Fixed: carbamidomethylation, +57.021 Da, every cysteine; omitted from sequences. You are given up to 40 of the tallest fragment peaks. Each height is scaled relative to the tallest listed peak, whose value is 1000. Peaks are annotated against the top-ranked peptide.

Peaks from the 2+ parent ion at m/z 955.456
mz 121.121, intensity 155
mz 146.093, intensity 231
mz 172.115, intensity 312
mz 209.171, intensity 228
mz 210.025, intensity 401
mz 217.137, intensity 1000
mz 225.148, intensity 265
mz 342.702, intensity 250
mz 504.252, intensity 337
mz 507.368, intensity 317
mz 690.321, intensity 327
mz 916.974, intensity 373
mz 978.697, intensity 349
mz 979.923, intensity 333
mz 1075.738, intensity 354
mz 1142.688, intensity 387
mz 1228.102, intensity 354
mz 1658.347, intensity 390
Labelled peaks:
y5 504.25
y7 690.32
a2 217.14
Putative IDs:
- MIQQETYLNVADNSGAR | uncertain, 60%
- something unlisted | uncertain, 40%

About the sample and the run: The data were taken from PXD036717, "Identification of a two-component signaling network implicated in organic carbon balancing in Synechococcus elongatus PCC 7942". Sample origin: Synechococcus elongatus PCC 7942 = FACHB-805. The study looks for two-component signaling proteins in Synechococcus elongatus PCC 7942 that may sense sugar or energy status, using a strain engineered to export sucrose (CscB-SPS). Proximity labeling with APEX2 fused to RpaA, CikB, ManS or NblS mapped the protein interactors of each factor against the parent strain without the fusion. The runs here are combined search outputs for each bait-versus-control comparison. APEX2 proximity labeling with biotin phenol and H2O2, streptavidin enrichment, SDS-PAGE, in-gel trypsin digestion; nanoLC C18 with Easy-nLC 1000, Q Exactive, top-15 DDA with HCD. Experimental condition: strain: PCC 7942; material: cells; genotype: sucrose export strain (CscB-SPS); extract: streptavidin-enriched biotinylated proteins; comparison: CikB-APEX2 bait versus parent strain without fusion. Digestion enzyme: trypsin. Spectrometer: Q Exactive. Charge deconvolution was applied to those fragments whose charge was readable.